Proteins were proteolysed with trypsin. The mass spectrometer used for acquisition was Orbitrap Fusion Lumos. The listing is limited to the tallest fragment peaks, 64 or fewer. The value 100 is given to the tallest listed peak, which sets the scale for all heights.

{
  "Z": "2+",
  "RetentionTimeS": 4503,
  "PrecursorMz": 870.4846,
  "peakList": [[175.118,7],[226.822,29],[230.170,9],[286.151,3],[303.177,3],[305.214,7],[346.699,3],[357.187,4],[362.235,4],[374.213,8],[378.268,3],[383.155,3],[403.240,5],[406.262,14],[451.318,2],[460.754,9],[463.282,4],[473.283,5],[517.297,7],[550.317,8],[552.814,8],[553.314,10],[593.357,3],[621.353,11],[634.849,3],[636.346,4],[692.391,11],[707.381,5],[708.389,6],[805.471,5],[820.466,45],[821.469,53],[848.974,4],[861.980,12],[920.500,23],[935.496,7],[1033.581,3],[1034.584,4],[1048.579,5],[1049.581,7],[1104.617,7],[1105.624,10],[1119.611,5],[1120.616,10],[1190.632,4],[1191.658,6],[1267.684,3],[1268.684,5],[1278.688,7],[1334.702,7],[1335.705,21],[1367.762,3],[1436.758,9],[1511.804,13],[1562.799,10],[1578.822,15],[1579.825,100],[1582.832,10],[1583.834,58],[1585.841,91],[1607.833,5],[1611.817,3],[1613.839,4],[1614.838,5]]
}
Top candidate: (tmtpro)-TGSAALDLAYVAAGR
Match confidence: 99%
Modifications: a TMTpro tag on the N-terminus; Formula: C70[13C]7H127N19[15N]2O24; Monoisotopic mass: 1738.9538 Da; Explained intensity: 30%; Bonds covered: 13 of 14; Neutral mass: 1738.955 Da; Order not fixed by the main ion series: A13-G14
Assignments: 175.12 is y1, 303.18 is y3, 374.21 is y4, 473.28 is y5, 636.35 is y6, 707.38 is y7, 820.47 is y8, 935.50 is y9, 1048.58 is y10, 1119.61 is y11, 1334.70 is y14, 406.26 is b1, 463.28 is b2, 550.32 is b3, 621.35 is b4, 692.39 is b5, 805.47 is b6, 920.50 is b7, 1033.58 is b8, 1104.62 is b9, 1267.68 is b10, 286.15 is y3-NH3, 357.19 is y4-NH3, 378.27 is a1, 593.36 is a4, 861.98 is precursor-NH3++, 305.21 is intact tag, 1034.58 is b8 isotope, 1105.62 is b9 isotope